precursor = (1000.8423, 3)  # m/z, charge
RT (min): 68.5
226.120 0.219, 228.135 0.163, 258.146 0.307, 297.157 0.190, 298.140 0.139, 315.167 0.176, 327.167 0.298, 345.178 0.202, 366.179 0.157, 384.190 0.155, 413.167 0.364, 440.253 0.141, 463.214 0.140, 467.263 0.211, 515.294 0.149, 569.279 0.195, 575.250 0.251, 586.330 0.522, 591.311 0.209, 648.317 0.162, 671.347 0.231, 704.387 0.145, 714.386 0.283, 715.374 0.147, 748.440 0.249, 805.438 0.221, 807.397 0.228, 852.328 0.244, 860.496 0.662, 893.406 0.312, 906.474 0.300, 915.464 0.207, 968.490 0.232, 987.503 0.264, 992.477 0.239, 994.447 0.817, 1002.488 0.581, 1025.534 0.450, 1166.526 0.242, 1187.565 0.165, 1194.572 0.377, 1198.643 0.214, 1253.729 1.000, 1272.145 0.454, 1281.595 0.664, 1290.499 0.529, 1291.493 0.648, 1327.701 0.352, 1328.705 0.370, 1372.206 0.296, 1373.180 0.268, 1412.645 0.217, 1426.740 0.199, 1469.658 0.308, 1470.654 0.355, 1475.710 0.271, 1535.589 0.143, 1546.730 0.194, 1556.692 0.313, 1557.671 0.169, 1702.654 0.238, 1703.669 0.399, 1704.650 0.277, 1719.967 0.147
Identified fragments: b3 at 258.146; b4-H2O at 327.167; b4 at 345.178; b5-H2O at 440.253; y4 at 463.214; y5 at 591.311; b13²⁺ at 671.347; y6 at 704.387; y7 at 805.438; y8 at 968.490; y18²⁺ at 987.503; y9 at 1025.534; y23²⁺ at 1272.145; y25²⁺ at 1372.206; y13 at 1475.710; y14 at 1546.730
Best hit: SAVSINDQLVKEGLASYEAGYTLKDNSK
P(correct): 0.90
Modified residues: none
Formula: C130H210N34O47
Calculated mass: 2999.5088 Da
Mass error: -1.2 ppm
Intensity explained: 21%
Backbone bonds with an ion: 13 of 27
Protein match: RING finger protein 17 (Rnf17, Q99MV7)
Observed mass: 2999.505 Da
Order taken from the database: S1-V3, N6-V10, K11-G13, S16-A19, D25-K28
Probably mixed in: LGGSMSGMSTVTGGMGMGLDR/2 at m/z 1001.45, with b3 at 228.135; b4 at 315.167; y6 at 648.317; y10 at 994.447; b13 at 1166.526; y13 at 1281.595; y14 at 1412.645; y15 at 1469.658; y16 at 1556.692

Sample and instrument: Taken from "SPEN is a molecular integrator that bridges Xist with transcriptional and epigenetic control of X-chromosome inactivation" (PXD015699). Taxonomy: Mus musculus. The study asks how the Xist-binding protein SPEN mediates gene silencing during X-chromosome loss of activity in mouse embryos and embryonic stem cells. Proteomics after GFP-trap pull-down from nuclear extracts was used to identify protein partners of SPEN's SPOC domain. Sample conditions: material: nuclear extract; extract: GFP-trap immunoprecipitate. Enzymatic digestion was performed using trypsin. MS/MS on Q Exactive HF-X, fragmentation by HCD.